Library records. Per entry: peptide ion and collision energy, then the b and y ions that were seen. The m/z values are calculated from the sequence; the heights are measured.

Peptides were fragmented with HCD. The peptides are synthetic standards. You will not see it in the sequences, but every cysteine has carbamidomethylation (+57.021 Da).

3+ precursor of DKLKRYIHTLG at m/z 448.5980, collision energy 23
189.123 | 239 y2
244.129 | 58 b2
290.171 | 63 y3
321.208 | 28 b5^2
357.213 | 18 b3
427.230 | 43 y4
459.282 | 30 b7^2
494.290 | 72 y8^2
527.811 | 506 b8^2
550.832 | 420 y9^2
578.335 | 999 b9^2
634.877 | 26 b10^2

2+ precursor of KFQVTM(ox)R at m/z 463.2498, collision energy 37
175.119 | 999 y1
276.171 | 223 b2
423.202 | 218 y3
522.270 | 251 y4
650.329 | 437 y5
797.397 | 397 y6

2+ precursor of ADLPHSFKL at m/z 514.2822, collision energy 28
132.102 | 97 y1
187.071 | 211 b2
260.197 | 115 y2
300.155 | 137 b3
316.182 | 154 y5^2
364.708 | 571 y6^2
397.208 | 18 b4
407.265 | 39 y3
421.250 | 367 y7^2
448.735 | 99 b8^2
478.764 | 87 y8^2
494.297 | 168 y4
534.267 | 77 b5
621.299 | 56 b6
631.356 | 176 y5
728.409 | 999 y6
768.367 | 103 b7
841.493 | 99 y7
896.462 | 62 b8
956.520 | 46 y8

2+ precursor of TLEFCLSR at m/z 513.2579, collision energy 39
175.119 | 204 y1
215.139 | 400 b2
262.151 | 152 y2
268.136 | 17 y4^2
341.671 | 14 y5^2
344.182 | 38 b3
375.235 | 160 y3
535.266 | 305 y4
682.334 | 644 y5
811.377 | 999 y6
924.461 | 53 y7